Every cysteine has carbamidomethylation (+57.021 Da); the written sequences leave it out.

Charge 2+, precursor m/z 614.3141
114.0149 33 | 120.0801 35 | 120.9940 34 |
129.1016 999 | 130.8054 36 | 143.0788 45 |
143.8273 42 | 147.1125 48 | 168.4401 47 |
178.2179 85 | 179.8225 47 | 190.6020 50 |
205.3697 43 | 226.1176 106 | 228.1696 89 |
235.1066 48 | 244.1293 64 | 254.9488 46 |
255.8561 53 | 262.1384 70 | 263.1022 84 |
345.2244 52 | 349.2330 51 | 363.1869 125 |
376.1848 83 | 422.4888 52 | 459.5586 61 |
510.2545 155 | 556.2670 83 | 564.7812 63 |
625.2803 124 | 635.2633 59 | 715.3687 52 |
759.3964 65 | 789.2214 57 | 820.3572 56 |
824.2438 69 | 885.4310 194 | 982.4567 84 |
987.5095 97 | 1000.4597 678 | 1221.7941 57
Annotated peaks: y1 +K 147.11 | y2 +D 262.14 | y3 +T 363.19 | y4 +F 510.25 | y5 +D 625.28 | y7 +FL 885.43 | y8 +D 1000.46 | y9²⁺ +K 564.78 | b2 +VK 228.17 | y1-H2O 129.10 | y2-H2O 244.13 | y8-H2O 982.46 | y9-NH3²⁺ 556.27 | internal DF-CO 235.11 | internal DF 263.10 | internal DFL 376.18 | Imm-F 120.08
Call: VKDFLDFTDK [very strong]
Mods: none
Elemental formula: C57H86N12O18
Monoisotopic mass: 1226.6183 Da
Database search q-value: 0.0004
Neutral mass: 1226.614 Da

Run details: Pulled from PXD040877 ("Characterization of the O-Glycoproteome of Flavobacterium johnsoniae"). Species: Flavobacterium johnsoniae UW101. Sample details: strain: UW101; extract: SDS-PAGE gel bands, trypsin digest. Enzyme: trypsin. The experiment used Orbitrap Fusion Lumos as its mass spectrometer.